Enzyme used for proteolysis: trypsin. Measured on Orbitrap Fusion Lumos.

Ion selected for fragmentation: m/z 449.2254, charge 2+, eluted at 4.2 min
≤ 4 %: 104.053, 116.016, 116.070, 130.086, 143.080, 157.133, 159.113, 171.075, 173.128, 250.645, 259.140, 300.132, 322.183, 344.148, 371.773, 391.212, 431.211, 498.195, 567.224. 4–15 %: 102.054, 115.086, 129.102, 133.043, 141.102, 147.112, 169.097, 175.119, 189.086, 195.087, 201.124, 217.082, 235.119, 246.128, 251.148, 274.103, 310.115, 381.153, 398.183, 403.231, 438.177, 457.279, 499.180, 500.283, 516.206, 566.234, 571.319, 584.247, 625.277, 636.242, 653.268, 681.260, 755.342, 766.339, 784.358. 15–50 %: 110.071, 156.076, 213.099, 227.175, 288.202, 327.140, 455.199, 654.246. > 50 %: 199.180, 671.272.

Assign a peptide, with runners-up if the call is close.
ILSEGANGH
Confidence: 0.99

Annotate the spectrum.
a2	199.18
y7	671.27
y1	156.08
y5	455.20
y2	213.10
H immonium	110.07
y3	327.14
b2	227.18
y7-NH3	654.25
y8	784.36
y7-H2O	653.27
y4	398.18
y8-H2O	766.34
y6	584.25
y5-NH3	438.18
internal SE-CO	189.09
internal SE	217.08
internal SEG	274.10
y3-NH3	310.12
y6-H2O	566.23
internal LS	201.12
y2-H2O	195.09
y4-NH3	381.15
E immonium	102.05
y6-NH3	567.22
internal GANG	300.13
internal LS-CO	173.13

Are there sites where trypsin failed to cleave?
Missed cleavages: none.

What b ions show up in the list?
b2.